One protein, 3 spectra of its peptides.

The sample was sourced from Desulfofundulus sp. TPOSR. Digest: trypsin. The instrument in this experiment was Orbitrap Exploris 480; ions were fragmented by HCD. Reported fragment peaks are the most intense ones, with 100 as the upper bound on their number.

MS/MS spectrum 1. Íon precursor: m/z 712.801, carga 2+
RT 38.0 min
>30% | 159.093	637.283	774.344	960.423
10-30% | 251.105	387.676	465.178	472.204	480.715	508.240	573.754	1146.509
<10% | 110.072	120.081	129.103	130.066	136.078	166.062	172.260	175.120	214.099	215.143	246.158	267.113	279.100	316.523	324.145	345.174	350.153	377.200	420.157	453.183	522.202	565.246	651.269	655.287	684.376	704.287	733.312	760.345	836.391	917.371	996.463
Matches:
* DYWWHEMMAR | confident
Peaks accounted for:
mz,ion
774.344,y6
159.093,immonium W
960.423,y7
637.283,y5
251.105,a2
480.715,y7++
387.676,y6++
573.754,y8++
508.240,y4
465.178,b3
1146.509,y8
472.204,y7-NH3++
279.100,b2
655.287,y9++
175.120,y1
565.246,y8-NH3++
377.200,y3
110.072,immonium H
350.153,int(YW)
324.145,int(WH)
704.287,parent-NH3++
246.158,y2
917.371,b6
267.113,int(HE)
136.078,immonium Y

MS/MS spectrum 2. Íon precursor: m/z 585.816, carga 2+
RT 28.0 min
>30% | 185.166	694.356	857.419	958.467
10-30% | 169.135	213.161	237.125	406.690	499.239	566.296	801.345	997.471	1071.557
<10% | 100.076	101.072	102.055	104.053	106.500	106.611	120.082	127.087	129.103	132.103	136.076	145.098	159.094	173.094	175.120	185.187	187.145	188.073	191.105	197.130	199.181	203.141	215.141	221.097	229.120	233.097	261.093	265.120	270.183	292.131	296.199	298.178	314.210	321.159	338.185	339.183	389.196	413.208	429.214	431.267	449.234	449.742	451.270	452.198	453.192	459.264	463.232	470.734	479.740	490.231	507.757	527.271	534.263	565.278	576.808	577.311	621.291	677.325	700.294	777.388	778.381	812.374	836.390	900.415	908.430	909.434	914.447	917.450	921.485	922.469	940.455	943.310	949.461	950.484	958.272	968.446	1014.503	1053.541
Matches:
* VLTYQDLYR | confident
Peaks accounted for:
mz,ion
958.467,y7
185.166,a2
857.419,y6
694.356,y5
213.161,b2
566.296,y4
237.125,int(TY-CO)
1071.557,y8
451.270,y3
197.130,int(LT-H2O)
175.120,y1
136.076,immonium Y
314.210,b3
527.271,y8-H2O++
296.199,b3-H2O
677.325,y5-NH3
577.311,parent-H2O++ M+1
215.141,int(LT)
576.808,parent-H2O++
265.120,int(TY)
338.185,y2
940.455,y7-H2O
101.072,immonium Q
429.214,y6++
470.734,y7-H2O++
187.145,int(LT-CO)
1053.541,y8-H2O
229.120,int(DL)
292.131,int(YQ)
321.159,y2-NH3
479.740,y7++
459.264,b4-H2O

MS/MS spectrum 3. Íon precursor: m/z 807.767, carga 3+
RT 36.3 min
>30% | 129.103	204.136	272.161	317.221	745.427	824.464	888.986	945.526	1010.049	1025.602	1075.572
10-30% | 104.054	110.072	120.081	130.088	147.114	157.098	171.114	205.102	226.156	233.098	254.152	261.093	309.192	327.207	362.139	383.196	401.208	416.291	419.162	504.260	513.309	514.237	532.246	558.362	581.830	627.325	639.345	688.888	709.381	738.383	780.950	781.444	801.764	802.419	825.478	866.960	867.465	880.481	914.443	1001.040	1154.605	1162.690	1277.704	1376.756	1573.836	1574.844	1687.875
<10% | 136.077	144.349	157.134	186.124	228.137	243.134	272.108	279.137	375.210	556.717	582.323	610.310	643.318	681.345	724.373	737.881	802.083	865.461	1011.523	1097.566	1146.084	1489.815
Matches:
* LGTMEIESALVDHPAVAEAAVIGK | confident
Peaks accounted for:
mz,ion
888.986,y18++
945.526,y19++
1010.049,y20++
824.464,y17++
1025.602,y11
272.161,b3
204.136,y2
317.221,y3
745.427,y15++
1075.572,y21++
129.103,y1-H2O
514.237,b5-H2O
171.114,b2
1277.704,y13
802.419,parent-NH3+++ M+1
261.093,int(ME)
532.246,b5
401.208,int(IESA)
780.950,y16++
254.152,b3-H2O
362.139,int(TME)
205.102,int(TM-CO)
419.162,int(GTME)
801.764,parent-H2O+++
104.054,immonium M
1001.040,y20-H2O++
1154.605,y23++
233.098,int(TM)
688.888,y14++
627.325,b6-H2O
581.830,y12++
1376.756,y14
558.362,y6
147.114,y1
513.309,y11++
880.481,y18-NH3++
130.088,y1-NH3
110.072,immonium H
416.291,y4
914.443,b9-H2O
639.345,y13++
186.124,y2-H2O
802.083,parent-NH3+++
1146.084,y23-NH3++
243.134,int(EI)

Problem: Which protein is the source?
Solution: Acetyl-coenzyme A synthetase (acsA, A0A1M6ANU2, Desulfofundulus thermosubterraneus).

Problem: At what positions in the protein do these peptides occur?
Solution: VLTYQDLYR (112-120), DYWWHEMMAR (237-246), LGTMEIESALVDHPAVAEAAVIGK (530-553).

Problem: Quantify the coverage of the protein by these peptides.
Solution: Coverage: 43 of 651 residues, 7%.